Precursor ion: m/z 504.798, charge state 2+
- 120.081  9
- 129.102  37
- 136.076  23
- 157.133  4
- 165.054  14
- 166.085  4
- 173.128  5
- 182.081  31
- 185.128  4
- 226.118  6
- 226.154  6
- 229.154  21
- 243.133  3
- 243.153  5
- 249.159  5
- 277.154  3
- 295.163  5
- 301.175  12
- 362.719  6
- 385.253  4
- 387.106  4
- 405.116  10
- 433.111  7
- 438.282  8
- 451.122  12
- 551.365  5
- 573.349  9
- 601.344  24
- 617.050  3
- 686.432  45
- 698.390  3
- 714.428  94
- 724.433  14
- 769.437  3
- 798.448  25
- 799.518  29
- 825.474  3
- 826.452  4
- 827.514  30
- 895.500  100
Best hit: LPARIYIY [near certain, 99%]
Backbone bonds with an ion: 6 of 7; Precursor neutral mass: 1007.581 Da
Annotated peaks:
895.500,y(7)
714.428,b(6)
686.432,a(6)
182.081,y(1)
827.514,b(7)
799.518,a(7)
798.448,y(6)
601.344,int PARIY
136.076,imm Y
438.282,b(4)
551.365,b(5)
295.163,y(2)
277.154,y(2)-H2O

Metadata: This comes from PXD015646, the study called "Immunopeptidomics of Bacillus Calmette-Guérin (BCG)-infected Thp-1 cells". The workflow contained no protease digestion step. Recorded on Orbitrap Fusion Lumos.